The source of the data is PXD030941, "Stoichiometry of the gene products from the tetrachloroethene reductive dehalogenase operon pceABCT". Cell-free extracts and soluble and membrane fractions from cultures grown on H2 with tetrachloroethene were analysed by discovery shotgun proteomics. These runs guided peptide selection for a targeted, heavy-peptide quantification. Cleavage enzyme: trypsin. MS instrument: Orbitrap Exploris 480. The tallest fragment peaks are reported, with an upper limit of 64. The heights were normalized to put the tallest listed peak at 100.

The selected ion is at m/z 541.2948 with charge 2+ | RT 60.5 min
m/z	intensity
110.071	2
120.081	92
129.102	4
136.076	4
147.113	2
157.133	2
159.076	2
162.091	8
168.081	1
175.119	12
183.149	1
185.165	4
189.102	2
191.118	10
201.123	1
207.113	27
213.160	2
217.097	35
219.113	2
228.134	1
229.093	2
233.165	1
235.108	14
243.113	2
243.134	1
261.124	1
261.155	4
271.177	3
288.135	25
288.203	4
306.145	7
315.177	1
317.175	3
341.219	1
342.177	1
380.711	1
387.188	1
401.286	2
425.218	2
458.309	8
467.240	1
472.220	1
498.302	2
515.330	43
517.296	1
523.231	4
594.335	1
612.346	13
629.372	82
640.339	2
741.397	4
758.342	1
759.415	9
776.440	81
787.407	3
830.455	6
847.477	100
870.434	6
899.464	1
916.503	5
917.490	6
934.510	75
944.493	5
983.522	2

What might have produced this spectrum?
#1 FSAFNGGILR	confident, 99%

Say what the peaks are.
F immonium 120.08; int(SA) 159.08; y1 175.12; int(AF-CO) 191.12; a2 207.11; b2-H2O 217.10; int(AF) 219.11; int(GGI) 228.13; int(NGG) 229.09; b2 235.11; y2-NH3 271.18; b3-H2O 288.14; y2 288.20; b3 306.15; int(GGIL) 341.22; int(NGGI) 342.18; y3 401.29; y4 458.31; y5-NH3 498.30; y5 515.33; y6-NH3 612.35; y6 629.37; y7-NH3 759.42; y7 776.44; y8-NH3 830.46; y8 847.48; y9-H2O 916.50; y9-NH3 917.49; y9 934.51

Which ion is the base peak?
That peak, m/z 847.477, is y8: the last 8 residues (AFNGGILR), charge 1+.

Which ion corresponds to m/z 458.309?
m/z 458.309 is labelled y4, which refers to the last 4 residues (GILR), charge 1+.

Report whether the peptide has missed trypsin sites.
No site was missed.

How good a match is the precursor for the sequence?
Theoretical m/z = 541.2931, thus error = +3.2 ppm.